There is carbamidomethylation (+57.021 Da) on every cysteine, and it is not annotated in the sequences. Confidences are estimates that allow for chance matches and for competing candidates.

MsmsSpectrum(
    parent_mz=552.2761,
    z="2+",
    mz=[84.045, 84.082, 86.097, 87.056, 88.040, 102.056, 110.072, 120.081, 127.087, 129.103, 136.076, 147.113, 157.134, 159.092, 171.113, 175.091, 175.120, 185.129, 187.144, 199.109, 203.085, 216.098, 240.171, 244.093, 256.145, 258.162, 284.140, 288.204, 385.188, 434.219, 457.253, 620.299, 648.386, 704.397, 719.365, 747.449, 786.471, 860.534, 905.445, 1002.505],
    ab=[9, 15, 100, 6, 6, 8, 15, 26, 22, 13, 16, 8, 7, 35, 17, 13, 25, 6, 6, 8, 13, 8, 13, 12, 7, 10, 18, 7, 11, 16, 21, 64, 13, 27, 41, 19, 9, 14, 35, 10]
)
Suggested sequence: TPWVWGAMR [near certain]
Chemical formula: C52H74N14O11S; Precursor error: -0.5 ppm; Matched intensity: 36%; Bonds covered: 6 of 8; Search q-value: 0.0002
Assigned peaks: y1 at 175.120 | y4 at 434.219 | y5 at 620.299 | y6 at 719.365 | y7 at 905.445 | y8 at 1002.505 | b2 at 199.109 | b3 at 385.188 | a2 at 171.113 | imm(W) at 159.092

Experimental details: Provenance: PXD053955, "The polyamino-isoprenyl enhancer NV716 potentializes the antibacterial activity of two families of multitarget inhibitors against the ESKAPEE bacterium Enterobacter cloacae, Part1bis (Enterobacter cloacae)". The sample is from Enterobacter cloacae. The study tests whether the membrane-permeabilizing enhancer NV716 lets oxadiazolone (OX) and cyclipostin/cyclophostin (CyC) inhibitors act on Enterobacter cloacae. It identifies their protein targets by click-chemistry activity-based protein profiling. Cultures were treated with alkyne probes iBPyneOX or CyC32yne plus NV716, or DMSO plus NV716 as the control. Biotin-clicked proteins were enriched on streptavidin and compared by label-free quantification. Sample conditions: strain: ATCC 23355; material: cell lysate; extract: streptavidin enrichment of click-labelled proteins. enzyme=trypsin. MS instrument: Q Exactive Plus. Where isotope peaks gave a fragment's charge, it was converted to its singly charged m/z.